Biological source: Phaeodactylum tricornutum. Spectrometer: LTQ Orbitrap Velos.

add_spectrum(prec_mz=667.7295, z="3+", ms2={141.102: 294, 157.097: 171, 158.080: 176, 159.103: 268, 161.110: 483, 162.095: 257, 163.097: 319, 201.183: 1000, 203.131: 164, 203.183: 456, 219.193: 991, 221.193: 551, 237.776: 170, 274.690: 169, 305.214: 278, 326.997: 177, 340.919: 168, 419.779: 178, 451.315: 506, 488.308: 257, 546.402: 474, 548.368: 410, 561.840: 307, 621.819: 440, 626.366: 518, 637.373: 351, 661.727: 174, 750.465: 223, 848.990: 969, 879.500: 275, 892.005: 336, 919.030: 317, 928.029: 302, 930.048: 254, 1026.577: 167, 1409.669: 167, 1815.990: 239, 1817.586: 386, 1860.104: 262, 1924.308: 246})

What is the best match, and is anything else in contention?
(+304.21)-TK(+304.21)HFELGEK(+304.21) (confidence 0.99)

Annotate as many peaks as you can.
cleaved tag 305.214
b2++ 419.779
y1 451.315
b3++ 488.308
b4++ 561.840
b5++ 626.366
y3 637.373
precursor-H2O+++ 661.727
y4 750.465
y5 879.500
y6 1026.577